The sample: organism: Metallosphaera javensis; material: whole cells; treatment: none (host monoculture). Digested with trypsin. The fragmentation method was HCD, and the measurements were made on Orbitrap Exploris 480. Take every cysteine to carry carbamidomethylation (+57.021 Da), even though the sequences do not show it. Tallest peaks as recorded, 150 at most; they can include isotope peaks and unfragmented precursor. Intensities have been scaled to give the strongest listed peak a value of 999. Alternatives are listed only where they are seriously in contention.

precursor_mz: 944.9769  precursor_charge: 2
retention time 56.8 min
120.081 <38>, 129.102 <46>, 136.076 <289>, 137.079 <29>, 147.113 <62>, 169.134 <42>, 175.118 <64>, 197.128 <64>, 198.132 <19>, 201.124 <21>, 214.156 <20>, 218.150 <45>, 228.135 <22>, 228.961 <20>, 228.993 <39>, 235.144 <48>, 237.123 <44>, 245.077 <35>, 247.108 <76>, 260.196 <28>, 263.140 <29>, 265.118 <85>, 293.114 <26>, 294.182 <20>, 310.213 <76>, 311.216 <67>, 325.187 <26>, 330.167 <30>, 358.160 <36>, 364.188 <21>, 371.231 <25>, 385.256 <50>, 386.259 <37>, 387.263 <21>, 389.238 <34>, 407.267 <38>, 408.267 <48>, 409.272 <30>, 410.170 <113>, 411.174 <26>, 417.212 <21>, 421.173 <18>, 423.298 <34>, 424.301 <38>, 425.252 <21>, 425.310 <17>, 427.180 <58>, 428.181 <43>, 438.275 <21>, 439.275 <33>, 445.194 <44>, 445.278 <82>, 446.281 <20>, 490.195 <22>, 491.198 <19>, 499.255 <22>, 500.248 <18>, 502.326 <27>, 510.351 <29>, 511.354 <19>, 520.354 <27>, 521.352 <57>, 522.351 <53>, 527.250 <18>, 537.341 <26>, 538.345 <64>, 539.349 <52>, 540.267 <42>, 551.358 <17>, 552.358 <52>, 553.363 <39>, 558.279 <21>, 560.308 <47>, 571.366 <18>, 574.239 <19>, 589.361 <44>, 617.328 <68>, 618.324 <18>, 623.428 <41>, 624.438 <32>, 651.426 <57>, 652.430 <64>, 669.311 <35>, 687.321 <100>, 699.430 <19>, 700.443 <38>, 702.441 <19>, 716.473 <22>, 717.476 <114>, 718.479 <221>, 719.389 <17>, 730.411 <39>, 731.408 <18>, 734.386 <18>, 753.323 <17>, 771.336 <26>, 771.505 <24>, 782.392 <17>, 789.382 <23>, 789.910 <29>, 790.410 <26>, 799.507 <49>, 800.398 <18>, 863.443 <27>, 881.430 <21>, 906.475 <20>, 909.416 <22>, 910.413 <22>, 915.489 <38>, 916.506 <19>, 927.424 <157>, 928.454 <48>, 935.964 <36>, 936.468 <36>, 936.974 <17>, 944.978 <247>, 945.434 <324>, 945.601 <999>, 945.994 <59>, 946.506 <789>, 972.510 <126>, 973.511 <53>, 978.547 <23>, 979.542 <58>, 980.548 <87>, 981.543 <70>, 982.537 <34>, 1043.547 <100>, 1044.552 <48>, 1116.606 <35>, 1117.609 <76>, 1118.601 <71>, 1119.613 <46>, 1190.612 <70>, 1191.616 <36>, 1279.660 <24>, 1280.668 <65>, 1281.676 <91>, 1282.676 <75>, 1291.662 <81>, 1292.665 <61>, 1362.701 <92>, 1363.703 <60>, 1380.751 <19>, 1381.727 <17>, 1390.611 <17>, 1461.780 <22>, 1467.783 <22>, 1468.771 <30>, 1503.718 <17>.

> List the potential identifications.
  YTYVATFAGGQLGN(deam)NIAK, very likely, 95%

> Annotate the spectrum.
147.113: y1 +K, 218.150: y2 +A, 445.278: y4 +NI, 560.308: y5 +N(deam), 617.328: y6 +G, 730.411: y7 +L, 915.489: y9 +GQ, 972.510: y10 +G, 1043.547: y11 +A, 1190.612: y12 +F, 1291.662: y13 +T, 1362.701: y14 +A, 1461.780: y15 +V, 863.443: y17^2 +TY, 265.118: b2 +YT, 527.250: b4 +YV, 129.102: y1-H2O, 201.124: y2-NH3, 247.108: b2-H2O, 410.170: b3-H2O, 237.123: a2, 499.255: a4, 935.964: p-H2O^2, 944.978: p^2, 364.188: internal TYV, 120.081: imm(F), 136.076: imm(Y), 137.079: imm(Y) 13C, 411.174: b3-H2O 13C, 446.281: y4 13C, 731.408: y7 13C, 936.468: p-H2O^2 13C, 936.974: p-H2O^2 13C2, 973.511: y10 13C, 1044.552: y11 13C, 1191.616: y12 13C, 1292.665: y13 13C, 1363.703: y14 13C

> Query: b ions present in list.
b2 and b4.

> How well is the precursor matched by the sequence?
That is an error of +1.4 ppm, since the calculated m/z is 944.9756.

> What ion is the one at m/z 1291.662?
The ion at m/z 1291.662 is y13, corresponding to the last 13 residues (TFAGGQLGNNIAK), charge 1+.